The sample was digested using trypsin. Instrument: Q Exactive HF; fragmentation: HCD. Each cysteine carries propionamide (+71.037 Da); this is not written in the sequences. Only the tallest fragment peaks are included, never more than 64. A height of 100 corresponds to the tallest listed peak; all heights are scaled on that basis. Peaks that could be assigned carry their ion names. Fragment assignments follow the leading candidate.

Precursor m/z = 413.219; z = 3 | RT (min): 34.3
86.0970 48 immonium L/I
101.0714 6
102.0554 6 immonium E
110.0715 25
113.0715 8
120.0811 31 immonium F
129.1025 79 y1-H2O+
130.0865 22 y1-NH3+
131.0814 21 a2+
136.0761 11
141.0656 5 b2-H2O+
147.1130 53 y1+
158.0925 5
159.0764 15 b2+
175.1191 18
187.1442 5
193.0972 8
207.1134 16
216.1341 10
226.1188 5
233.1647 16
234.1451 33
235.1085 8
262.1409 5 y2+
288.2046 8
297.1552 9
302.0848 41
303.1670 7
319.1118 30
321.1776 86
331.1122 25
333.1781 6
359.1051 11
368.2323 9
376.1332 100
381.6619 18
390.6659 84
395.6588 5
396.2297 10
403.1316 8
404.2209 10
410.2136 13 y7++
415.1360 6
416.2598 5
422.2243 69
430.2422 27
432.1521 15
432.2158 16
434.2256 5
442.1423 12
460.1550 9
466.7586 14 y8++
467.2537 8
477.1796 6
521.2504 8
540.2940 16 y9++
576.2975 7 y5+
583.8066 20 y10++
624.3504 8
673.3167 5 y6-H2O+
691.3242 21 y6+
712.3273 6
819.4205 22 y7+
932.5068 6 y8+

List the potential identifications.
* ASFIKDEGKDK | almost certain, 99%